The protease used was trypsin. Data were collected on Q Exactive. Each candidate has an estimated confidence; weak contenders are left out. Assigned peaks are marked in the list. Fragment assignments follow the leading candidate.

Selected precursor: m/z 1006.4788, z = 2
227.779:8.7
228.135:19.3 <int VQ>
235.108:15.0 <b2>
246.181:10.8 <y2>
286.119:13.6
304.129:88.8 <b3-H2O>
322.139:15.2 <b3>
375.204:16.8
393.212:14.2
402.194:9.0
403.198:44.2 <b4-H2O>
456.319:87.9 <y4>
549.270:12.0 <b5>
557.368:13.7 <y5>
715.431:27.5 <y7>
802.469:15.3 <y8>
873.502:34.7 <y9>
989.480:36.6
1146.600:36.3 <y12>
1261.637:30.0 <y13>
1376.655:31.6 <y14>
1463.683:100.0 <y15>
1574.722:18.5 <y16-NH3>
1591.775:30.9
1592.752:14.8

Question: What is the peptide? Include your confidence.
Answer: FSSVQSDDGSEASGTTPIVK
Estimated probability: 0.99

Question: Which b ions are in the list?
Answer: b2, b3 and b5.

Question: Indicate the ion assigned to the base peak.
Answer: The peak at m/z 1463.683 is the ion y15, which here means the last 15 residues (SDDGSEASGTTPIVK), charge 1+.

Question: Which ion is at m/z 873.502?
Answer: m/z 873.502 = y9; the last 9 residues (ASGTTPIVK), charge 1+.